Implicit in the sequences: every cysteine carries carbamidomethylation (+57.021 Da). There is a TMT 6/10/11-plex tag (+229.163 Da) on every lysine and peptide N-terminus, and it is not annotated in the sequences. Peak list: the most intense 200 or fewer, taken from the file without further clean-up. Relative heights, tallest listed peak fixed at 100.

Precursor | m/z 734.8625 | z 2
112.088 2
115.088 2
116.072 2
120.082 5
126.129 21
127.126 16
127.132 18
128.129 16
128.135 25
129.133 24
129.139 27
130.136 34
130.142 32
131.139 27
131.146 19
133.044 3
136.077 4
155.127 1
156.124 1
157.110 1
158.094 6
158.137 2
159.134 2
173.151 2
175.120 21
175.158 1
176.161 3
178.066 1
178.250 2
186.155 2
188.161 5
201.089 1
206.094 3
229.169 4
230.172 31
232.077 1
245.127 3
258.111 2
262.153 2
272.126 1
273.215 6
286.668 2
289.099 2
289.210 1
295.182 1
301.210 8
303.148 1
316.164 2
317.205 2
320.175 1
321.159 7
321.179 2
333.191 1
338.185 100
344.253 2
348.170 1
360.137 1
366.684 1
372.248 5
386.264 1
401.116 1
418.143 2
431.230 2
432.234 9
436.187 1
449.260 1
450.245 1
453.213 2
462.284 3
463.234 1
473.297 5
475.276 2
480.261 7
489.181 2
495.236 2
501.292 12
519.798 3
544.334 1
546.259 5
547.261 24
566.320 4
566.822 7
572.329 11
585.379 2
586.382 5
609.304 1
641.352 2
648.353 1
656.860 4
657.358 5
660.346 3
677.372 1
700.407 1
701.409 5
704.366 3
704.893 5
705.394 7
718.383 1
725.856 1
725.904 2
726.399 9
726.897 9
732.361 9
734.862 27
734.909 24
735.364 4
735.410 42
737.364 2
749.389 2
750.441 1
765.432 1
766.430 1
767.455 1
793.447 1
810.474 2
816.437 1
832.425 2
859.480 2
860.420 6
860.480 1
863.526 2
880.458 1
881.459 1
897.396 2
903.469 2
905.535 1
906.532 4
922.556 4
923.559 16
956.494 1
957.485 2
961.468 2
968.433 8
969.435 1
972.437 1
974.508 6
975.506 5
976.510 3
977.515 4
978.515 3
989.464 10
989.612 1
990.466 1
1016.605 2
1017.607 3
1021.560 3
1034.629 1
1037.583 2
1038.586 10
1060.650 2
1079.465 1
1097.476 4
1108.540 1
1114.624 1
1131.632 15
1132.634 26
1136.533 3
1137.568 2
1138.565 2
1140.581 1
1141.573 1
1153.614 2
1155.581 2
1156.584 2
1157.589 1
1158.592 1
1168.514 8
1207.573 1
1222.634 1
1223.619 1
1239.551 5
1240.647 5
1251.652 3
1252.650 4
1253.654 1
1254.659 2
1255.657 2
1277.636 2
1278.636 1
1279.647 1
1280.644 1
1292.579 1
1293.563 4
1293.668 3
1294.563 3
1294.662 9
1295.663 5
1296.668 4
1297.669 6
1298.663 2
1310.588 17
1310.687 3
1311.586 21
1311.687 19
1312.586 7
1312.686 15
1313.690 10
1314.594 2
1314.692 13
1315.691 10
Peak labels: 112.088: immonium R-NH3 | 120.082: immonium F | 126.129: tag reporter | 127.126: tag reporter | 127.132: tag reporter | 128.129: tag reporter | 128.135: tag reporter | 129.133: tag reporter | 129.139: tag reporter | 130.136: tag reporter | 130.142: tag reporter | 131.139: tag reporter | 131.146: tag reporter | 133.044: immonium C(cam) | 157.110: y1-H2O | 158.094: y1-NH3 | 175.120: y1 | 230.172: tag ion | 245.127: y2-NH3 | 262.153: y2 | 272.126: int. AEA | 273.215: a1 | 301.210: b1 | 316.164: y3-NH3 | 333.191: y3 | 344.253: a2 | 360.137: int. ACQ | 372.248: b2 | 418.143: int. CQE | 463.234: y4-NH3 | 473.297: a3 | 480.261: y4 | 489.181: int. EACQ | 501.292: b3 | 544.334: a4 | 572.329: b4 | 609.304: y5 | 704.366: a5 | 725.856: parent-H2O 2+ | 732.361: b5 | 734.862: parent 2+ | 735.364: parent 2+ iso1 | 737.364: y6 | 832.425: a6 | 860.420: b6 | 897.396: y7 | 961.468: a7 | 968.433: y8 | 969.435: y8 iso1 | 972.437: b7-NH3 | 989.464: b7 | 990.466: b7 iso1 | 1079.465: y9-H2O | 1097.476: y9 | 1108.540: a8 | 1136.533: b8 | 1168.514: y10 | 1207.573: b9
Sequence: AAEACQEFASR
Certainty: 0.99
Modified residues: only the fixed ones | Chemical formula: C58[13C]4H98N17[15N]O21S | Share of listed intensity explained: 42% | Bonds covered: 10 of 10 | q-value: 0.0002 | Protein: 60 kDa chaperonin (Dhaf_0740, B8FW18)
Probably co-isolated: SDDIKDYR [z=2] - 338.185: y2 | 432.234: b2 | 453.213: y3 | 547.261: b3 | 660.346: b4 | 810.474: y4 | 923.559: y5 | 1017.607: b5 | 1038.586: y6 | 1132.634: b6 | 1153.614: y7

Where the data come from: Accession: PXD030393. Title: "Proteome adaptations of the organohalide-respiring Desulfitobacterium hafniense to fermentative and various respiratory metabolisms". Sample origin: Desulfitobacterium hafniense DCB-2. Experimental condition: strain: DCB-2; material: cells; extract: OFF-Gel peptide fraction; fraction: 01. enzyme=trypsin. Recorded with HCD fragmentation (instrument: Orbitrap Fusion Lumos).